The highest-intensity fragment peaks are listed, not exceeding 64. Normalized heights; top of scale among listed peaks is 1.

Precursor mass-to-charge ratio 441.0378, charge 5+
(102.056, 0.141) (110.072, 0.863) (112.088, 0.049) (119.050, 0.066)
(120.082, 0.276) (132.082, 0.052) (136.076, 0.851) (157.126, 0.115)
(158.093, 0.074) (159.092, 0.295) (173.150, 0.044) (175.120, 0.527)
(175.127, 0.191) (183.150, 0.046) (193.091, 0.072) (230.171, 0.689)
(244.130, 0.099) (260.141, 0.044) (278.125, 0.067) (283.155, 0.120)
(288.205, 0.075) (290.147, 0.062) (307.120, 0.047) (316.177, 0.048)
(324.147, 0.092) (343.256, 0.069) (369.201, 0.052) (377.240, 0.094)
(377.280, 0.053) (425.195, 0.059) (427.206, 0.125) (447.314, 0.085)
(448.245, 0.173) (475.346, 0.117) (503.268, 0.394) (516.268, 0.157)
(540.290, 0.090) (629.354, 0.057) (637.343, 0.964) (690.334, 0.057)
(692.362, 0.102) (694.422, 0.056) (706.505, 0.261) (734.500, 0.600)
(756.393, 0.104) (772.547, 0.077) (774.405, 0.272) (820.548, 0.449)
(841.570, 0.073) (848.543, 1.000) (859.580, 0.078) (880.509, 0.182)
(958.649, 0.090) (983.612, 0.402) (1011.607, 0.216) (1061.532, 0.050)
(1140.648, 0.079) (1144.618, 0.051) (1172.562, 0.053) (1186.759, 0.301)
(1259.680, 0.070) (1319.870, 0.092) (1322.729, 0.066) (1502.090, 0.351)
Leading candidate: (tmt)-FK(tmt)NYETWHPLHDR
Probability correct: 99%
Formula: C97[13C]8H151N25[15N]2O25
Theoretical neutral mass: 2200.1584 Da
Precursor error: -2.6 ppm
Bonds covered: 11 of 12
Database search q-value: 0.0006
Protein: Ornithine carbamoyltransferase (argF, Q0K783)
Protein's organism: Cupriavidus necator
Measured neutral mass: 2200.153 Da
Labelled peaks:
102.06 → Imm-E
110.07 → Imm-H
112.09 → Imm-R-17
120.08 → Imm-F
136.08 → Imm-Y
158.09 → y1-17
159.09 → Imm-W
175.12 → y1
230.17 → intact tag
290.15 → y2
324.15 → int(WH)
377.24 → b1
425.20 → int(TWH)
427.21 → y3
540.29 → y4
637.34 → y5
706.51 → a2
734.50 → b2
756.39 → y6-18
774.41 → y6
820.55 → a3
848.54 → b3
983.61 → a4
1011.61 → b4
1061.53 → y8
1140.65 → b5
1172.56 → y9-18

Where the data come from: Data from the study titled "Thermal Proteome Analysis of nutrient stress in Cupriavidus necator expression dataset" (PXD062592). Sample origin: Cupriavidus necator H16. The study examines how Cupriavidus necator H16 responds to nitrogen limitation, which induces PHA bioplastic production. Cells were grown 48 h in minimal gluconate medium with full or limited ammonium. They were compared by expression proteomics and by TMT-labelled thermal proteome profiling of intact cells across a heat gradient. Recorded for this sample: strain: H16; material: cells. Protease used: trypsin. Acquired on Q Exactive. Charge deconvolution was applied to those fragments whose charge was readable.